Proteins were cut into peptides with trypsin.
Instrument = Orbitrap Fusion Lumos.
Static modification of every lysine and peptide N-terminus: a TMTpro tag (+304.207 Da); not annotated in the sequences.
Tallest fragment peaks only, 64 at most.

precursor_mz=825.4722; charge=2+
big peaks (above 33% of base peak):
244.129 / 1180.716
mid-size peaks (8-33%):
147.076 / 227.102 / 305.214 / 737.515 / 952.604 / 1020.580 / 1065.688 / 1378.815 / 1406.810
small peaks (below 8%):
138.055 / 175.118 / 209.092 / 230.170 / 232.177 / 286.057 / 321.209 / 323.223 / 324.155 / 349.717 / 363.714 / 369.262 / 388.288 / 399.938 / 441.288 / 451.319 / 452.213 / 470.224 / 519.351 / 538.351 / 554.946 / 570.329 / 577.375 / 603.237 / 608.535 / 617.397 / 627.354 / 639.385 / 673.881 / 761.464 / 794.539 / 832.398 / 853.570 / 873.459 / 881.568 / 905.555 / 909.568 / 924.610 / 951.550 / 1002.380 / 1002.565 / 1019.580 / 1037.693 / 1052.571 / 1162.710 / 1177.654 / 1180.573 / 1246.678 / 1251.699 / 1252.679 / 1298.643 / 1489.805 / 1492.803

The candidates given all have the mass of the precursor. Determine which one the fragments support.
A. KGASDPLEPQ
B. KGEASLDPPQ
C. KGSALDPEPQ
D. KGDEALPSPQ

Option C. Tally of matched b and y ions: 7 for A, 5 for B, 11 for C and 6 for D.

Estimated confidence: 0.99
Interpreted peaks:
y(1)	147.076
y(2)	244.129
y(4)	470.224
b(1)	737.515
b(2)	794.539
b(3)	881.568
b(4)	952.604
b(5)	1065.688
b(6)	1180.716
b(7) 2+	639.385
b(8)	1406.810
y(2)-NH3	227.102
y(4)-H2O	452.213
b(6)-H2O	1162.710
a(3)	853.570
a(4)	924.610
a(5)	1037.693
a(8)	1378.815
internal PEP	324.155
cleaved tag	305.214